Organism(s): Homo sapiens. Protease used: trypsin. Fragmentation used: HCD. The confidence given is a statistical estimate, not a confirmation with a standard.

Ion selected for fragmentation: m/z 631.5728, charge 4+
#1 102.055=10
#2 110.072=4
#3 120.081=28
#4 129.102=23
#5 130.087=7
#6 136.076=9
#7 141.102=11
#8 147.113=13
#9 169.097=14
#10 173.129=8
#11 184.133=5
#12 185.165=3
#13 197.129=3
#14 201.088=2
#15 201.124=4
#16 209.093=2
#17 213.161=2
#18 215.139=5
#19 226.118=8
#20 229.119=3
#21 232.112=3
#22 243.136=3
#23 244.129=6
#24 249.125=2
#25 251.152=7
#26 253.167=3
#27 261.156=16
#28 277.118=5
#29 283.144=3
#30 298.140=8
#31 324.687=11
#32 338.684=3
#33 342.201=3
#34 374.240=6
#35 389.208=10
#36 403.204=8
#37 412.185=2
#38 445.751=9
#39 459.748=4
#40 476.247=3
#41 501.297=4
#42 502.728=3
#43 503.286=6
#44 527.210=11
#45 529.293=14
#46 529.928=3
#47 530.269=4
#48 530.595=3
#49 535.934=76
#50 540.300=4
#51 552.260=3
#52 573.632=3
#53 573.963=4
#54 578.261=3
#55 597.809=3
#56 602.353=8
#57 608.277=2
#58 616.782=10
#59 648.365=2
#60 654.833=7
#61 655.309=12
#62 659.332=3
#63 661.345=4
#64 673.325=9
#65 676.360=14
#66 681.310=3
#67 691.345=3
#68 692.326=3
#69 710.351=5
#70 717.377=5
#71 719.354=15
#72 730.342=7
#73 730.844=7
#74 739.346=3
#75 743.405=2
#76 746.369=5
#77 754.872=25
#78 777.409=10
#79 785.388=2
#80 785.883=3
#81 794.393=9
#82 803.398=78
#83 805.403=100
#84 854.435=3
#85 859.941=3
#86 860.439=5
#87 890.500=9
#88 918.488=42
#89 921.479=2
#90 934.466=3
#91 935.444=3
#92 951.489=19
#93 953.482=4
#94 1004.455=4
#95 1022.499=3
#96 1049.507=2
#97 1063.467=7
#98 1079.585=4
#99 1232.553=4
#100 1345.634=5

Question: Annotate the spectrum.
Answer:
805.40,b6
803.40,y14++
535.93,y14+++
918.49,b7
120.08,F immonium
754.87,y13++
129.10,y1-H2O
951.49,y8
261.16,y2
719.35,y12++
676.36,b5
529.29,b4
169.10,int(PA)
147.11,y1
655.31,int(PAENDK)
141.10,int(PA-CO)
527.21,int(PAEND)
777.41,a6
102.06,E immonium
794.39,y14-H2O++
298.14,int(PAE)
403.20,b6++
602.35,y5
654.83,y11++
130.09,y1-NH3
244.13,y2-NH3
374.24,y3
503.29,y4
215.14,int(EL-CO)
710.35,y12-H2O++
860.44,y15++ iso1
717.38,y6
277.12,int(FE)
1079.59,y9
573.96,y15+++ iso1
201.12,int(VE-CO)
110.07,H immonium
501.30,a4
540.30,y9++
459.75,b7++
476.25,y8++
342.20,int(VEI)
691.35,int(PHDVEI)
229.12,int(VE)
934.47,y8-NH3
573.63,y15+++
243.14,int(EL)
338.68,b5++
578.26,int(PHDVE)
854.44,y7
859.94,y15++
597.81,y10++
253.17,b2-NH3
659.33,b5-NH3
648.37,a5
412.19,int(PAEN)
201.09,int(AE)
249.13,int(FE-CO)

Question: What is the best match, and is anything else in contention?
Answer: LRC[Carbamidomethyl]VFELPAENDKPHDVEINK
ID confidence: 99%

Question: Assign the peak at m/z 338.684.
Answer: At m/z 338.684: b5++, corresponding to the first 5 residues (LRCVF), charge 2+.

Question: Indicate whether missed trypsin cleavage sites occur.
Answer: 1 found, after R2.